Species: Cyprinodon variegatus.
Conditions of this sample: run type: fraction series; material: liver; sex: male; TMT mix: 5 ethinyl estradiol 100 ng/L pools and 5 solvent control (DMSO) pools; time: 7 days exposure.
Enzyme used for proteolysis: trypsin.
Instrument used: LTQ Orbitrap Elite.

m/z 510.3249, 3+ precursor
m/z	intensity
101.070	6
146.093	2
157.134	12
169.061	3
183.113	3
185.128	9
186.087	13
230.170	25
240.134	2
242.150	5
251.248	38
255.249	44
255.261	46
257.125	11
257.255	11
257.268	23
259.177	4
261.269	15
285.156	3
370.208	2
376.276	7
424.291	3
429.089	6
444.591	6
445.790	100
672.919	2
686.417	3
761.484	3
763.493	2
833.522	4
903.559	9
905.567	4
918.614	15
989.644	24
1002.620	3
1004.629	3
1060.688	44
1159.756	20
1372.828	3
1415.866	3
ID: IAGQVAAANK[TMT6plex]K[TMT6plex]
Match probability: 0.99
Formula: C62[13C]8H123N17[15N]2O18
Calculated monoisotopic mass: 1527.9503 Da
Precursor error: +1.7 ppm
Matched intensity: 35%
Backbone bonds with an ion: 9 of 10
From protein: Small ribosomal subunit protein eS19 (A0A3Q2EAQ2)
Protein's organism: Cyprinodon variegatus
Observed mass: 1527.953 Da
Order not shown by the fragments: N9-K10
Ion assignments: immonium Q (101.070), a2 (157.134), b2 (185.128), tag ion (230.170), b3 (242.150), int. AGQ (257.125), int. GQV (285.156), b4 (370.208), y1 (376.276), y3++ (424.291), y9++ (672.919), y4 (918.614), y5 (989.644), y6 (1060.688), y7 (1159.756), y10 (1415.866)